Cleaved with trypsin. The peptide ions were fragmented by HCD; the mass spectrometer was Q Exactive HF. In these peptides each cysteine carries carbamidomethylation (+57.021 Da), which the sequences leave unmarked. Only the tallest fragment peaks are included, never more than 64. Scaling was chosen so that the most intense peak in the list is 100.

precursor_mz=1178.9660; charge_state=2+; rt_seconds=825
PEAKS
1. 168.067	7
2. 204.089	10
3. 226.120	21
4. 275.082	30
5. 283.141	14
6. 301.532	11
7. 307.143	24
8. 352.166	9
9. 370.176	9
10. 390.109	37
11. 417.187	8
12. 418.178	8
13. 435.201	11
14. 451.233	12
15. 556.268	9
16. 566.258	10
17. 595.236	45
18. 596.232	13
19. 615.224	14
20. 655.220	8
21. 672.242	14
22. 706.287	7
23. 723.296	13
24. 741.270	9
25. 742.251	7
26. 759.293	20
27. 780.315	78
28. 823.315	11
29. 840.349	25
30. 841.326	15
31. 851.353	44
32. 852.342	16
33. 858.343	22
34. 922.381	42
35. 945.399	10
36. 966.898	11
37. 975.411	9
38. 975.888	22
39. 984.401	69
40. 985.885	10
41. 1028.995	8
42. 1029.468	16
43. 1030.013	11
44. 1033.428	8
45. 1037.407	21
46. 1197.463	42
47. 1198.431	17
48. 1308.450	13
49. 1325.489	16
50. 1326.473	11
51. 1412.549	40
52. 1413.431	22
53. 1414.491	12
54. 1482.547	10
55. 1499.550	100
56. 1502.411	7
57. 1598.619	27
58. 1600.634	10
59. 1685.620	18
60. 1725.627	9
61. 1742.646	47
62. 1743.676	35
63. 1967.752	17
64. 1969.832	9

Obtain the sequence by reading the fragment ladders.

The neutral mass is 2355.917 Da for the 2+ precursor at m/z 1178.9660.

For the y series, read from the C-terminus and start from water plus a proton (19.018):
y2 307.143: +288.125 = a gap that fits C(+57.02) + K (order open)
y3 435.201: +128.058 = Q
y4 595.236: +160.035 = C(+57.02)
y5 723.296: +128.060 = Q
y6 780.315: +57.019 = G
y7 851.353: +71.038 = A
y8 922.381: +71.028 = A
y9 1037.407: +115.026 = D
y11 1325.489: +288.082 = a gap that fits C(+57.02) + Q (order open)
y13 1499.550: +174.061 = maybe S + S
y14 1598.619: +99.069 = V
Last y ion to MH+: 758.31 = an unread stretch

The b series goes from the N-terminus, and its starting value is a proton (1.007):
b2 275.082: +274.075 = a gap that fits C(+57.02) + N (order open)
b3 390.109: +115.027 = D
b5 615.224: +225.115 = a gap that fits P + Q (order open)
b6 672.242: +57.018 = G
b8 858.343: +186.101 = a gap that fits S + V (order open)

The complement of y 1598.619 lies 87.07 from b 672.242: S

Partial sequence: (274.075 Da)D(225.115 Da)GSV(174.061 Da)(288.082 Da)DAAGQCQ(288.125 Da).

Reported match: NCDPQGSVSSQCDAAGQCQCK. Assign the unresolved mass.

274.075 = NC(cam) (calculated 274.074)
225.115 = PQ (calculated 225.111)
174.061 = SS (calculated 174.064)
288.082 = QC(cam) (calculated 288.089)
288.125 = C(cam)K (calculated 288.126)
Its calculated mass is 2355.894 Da, and the precursor gives 2355.917.

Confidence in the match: firm
Labelled peaks: [(307.14, "y2"), (435.20, "y3"), (595.24, "y4"), (723.30, "y5"), (780.32, "y6"), (851.35, "y7"), (922.38, "y8"), (1037.41, "y9"), (1197.46, "y10"), (1325.49, "y11"), (1412.55, "y12"), (1499.55, "y13"), (1598.62, "y14"), (984.40, "y18^2"), (275.08, "b2"), (390.11, "b3"), (615.22, "b5"), (672.24, "b6"), (858.34, "b8"), (418.18, "y3-NH3"), (1482.55, "y13-NH3"), (975.41, "y18-H2O^2"), (975.89, "y18-NH3^2"), (655.22, "b6-NH3"), (741.27, "b7-H2O"), (742.25, "b7-NH3"), (841.33, "b8-NH3"), (226.12, "internal-PQ"), (283.14, "internal-PQG"), (370.18, "internal-PQGS")]